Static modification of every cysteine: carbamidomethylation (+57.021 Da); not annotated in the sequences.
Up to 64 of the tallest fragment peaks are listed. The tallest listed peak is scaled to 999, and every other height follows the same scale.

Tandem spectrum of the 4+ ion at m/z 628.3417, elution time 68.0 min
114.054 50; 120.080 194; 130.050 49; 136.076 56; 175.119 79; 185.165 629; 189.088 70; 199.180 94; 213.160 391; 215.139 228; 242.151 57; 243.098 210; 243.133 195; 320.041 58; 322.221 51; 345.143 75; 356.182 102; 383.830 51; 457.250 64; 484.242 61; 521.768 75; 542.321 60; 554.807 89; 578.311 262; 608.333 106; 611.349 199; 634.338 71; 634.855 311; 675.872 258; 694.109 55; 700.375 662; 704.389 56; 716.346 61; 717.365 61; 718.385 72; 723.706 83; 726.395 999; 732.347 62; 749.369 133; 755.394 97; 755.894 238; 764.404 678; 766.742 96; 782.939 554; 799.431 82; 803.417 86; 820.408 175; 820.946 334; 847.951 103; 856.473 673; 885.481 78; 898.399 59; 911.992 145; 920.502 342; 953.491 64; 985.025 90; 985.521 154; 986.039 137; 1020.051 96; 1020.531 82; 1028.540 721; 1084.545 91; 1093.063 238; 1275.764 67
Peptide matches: {"VLLESEQFLTELTRLFQKCR": "high, 99%"}
Modified residues: only the fixed ones
Formula: C112H184N30O33S
Monoisotopic mass: 2509.3363 Da
Precursor mass error: +0.6 ppm
Backbone bonds with an ion: 12 of 19
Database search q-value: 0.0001
Source protein: Signal recognition particle 14 kDa protein (SRP14, P37108)
Location: 2-21
Observed mass: 2509.338 Da
Order taken from the database: V1-L2, T13-C19
Peaks accounted for: 726.395 [y11++] | 1028.540 [y16++] | 856.473 [y13++] | 185.165 [a2] | 782.939 [y12++] | 213.160 [b2] | 920.502 [y14++] | 675.872 [y10++] | 1093.063 [y17++] | 215.139 [LT internal] | 611.349 [y9++] | 243.133 [LE internal] | 120.080 [imm(F)] | 985.521 [y15++ M+1] | 911.992 [y14-NH3++] | 847.951 [y13-NH3++] | 766.742 [y18+++] | 1084.545 [y17-NH3++] | 985.025 [y15++] | 554.807 [y8++] | 175.119 [y1] | 345.143 [SEQ internal] | 542.321 [b5]

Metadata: Sampled organism(s): Homo sapiens. The sample: strain: HAP1; material: cells; genotype: ADO knockout, transfected with JUNB-FLAG plasmid; health: chronic myelogenous leukemia derived cell line; treatment: non-targeting control siRNA; dose: 25 nM siRNA; medium: IMDM; extract: JUNB-FLAG immunoprecipitation (Flag-Trap), Arg-C digest. Measured on Orbitrap Eclipse (HCD).